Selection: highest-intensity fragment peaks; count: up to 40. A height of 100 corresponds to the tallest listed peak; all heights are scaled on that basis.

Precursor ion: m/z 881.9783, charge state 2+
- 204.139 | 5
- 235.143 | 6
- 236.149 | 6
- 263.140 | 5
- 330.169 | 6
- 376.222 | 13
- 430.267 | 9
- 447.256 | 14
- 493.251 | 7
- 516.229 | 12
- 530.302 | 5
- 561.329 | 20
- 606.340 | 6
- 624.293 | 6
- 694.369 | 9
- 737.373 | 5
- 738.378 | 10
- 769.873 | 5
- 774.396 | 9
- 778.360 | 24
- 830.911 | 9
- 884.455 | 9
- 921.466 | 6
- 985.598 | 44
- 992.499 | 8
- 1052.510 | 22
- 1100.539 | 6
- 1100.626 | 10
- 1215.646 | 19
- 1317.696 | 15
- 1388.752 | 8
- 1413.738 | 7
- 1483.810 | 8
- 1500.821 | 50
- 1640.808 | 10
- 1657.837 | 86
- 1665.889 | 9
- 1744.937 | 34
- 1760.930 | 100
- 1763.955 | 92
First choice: VYLATDDPTLLK(+86.04)EAK
Confidence: about even
Competing matches: VYLATDDPTLLKEAK(+86.04) (about even)
Peak annotations (best match): a2 at 235.143 | b2 at 263.140 | y3-NH3 at 330.169 | b3 at 376.222 | b4 at 447.256 | b5-H2O at 530.302 | y4 at 561.329 | y12++ at 694.369 | b7 at 778.360 | y8 at 985.598 | y9 at 1100.626 | y10 at 1215.646 | y13-NH3 at 1483.810 | y13 at 1500.821

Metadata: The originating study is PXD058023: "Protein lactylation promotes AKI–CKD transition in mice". Sample from Mus musculus. Sample conditions: material: kidney. enzyme=trypsin. Spectra were acquired on timsTOF Pro. Note that fragments of known charge are reported as if singly charged.